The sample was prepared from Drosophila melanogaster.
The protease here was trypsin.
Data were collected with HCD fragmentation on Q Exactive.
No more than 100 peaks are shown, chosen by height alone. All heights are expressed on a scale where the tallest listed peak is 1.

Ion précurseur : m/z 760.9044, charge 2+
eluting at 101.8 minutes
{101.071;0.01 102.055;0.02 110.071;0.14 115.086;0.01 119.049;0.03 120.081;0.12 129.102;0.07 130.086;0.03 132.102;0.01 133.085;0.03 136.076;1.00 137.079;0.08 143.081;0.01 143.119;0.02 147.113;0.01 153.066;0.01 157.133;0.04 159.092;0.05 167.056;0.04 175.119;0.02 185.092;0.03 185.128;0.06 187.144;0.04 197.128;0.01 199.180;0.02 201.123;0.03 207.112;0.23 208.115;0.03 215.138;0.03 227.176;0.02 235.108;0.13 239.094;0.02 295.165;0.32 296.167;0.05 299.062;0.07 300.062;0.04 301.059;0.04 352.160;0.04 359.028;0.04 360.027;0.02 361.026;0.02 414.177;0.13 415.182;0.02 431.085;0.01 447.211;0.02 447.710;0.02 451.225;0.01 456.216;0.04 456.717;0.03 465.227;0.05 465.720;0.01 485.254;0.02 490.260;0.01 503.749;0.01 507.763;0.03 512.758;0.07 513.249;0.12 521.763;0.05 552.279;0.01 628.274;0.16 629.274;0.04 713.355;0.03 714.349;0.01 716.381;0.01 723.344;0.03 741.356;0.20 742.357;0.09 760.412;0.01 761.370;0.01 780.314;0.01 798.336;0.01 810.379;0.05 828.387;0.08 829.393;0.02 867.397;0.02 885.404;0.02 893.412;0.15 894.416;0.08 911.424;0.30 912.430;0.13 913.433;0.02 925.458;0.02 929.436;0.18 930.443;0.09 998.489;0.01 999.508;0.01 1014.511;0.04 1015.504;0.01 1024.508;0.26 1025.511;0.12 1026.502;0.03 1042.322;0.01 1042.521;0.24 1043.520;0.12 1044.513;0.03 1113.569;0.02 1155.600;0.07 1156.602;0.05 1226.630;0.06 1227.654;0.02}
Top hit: FEHVDISTIIAYL (almost certain)
PTMs: none | Formula: C72H109N15O21 | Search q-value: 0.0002 | Source protein: FACT complex subunit spt16 (dre4, Q8IRG6) | Residues: 160-172 | Protein's organism: Drosophila melanogaster | Observed mass: 1519.794 Da | Cleavage: one end was not made by the enzyme | Order not fixed by the main ion series: F1-H3
Fragment assignments:
* 132.102 = y1
* 295.165 = y2
* 414.177 = b3
* 513.249 = b4
* 628.274 = b5
* 741.356 = b6
* 828.387 = b7
* 929.436 = b8
* 1042.521 = b9
* 521.763 = b9++
* 1155.600 = b10
* 1226.630 = b11
* 723.344 = b6-H2O
* 810.379 = b7-H2O
* 911.424 = b8-H2O
* 456.216 = b8-H2O++
* 1024.508 = b9-H2O
* 512.758 = b9-H2O++
* 485.254 = a4
* 157.133 = IA-CO internal
* 185.128 = IA internal
* 187.144 = TI-CO internal
* 197.128 = TI-H2O internal
* 199.180 = II-CO internal
* 201.123 = IS internal
* 207.112 = AY-CO internal
* 215.138 = TI internal
* 227.176 = II internal
* 235.108 = AY internal
* 352.160 = HVD internal
* 102.055 = imm(E)
* 110.071 = imm(H)
* 120.081 = imm(F)
* 136.076 = imm(Y)
* 137.079 = imm(Y) 13C
* 208.115 = AY-CO internal 13C
* 296.167 = y2 13C
* 415.182 = b3 13C
* 456.717 = b8-H2O++ 13C
* 629.274 = b5 13C
* 742.357 = b6 13C
* 829.393 = b7 13C
* 912.430 = b8-H2O 13C
* 913.433 = b8-H2O 13C2
* 930.443 = b8 13C
* 1025.511 = b9-H2O 13C
* 1043.520 = b9 13C
* 1156.602 = b10 13C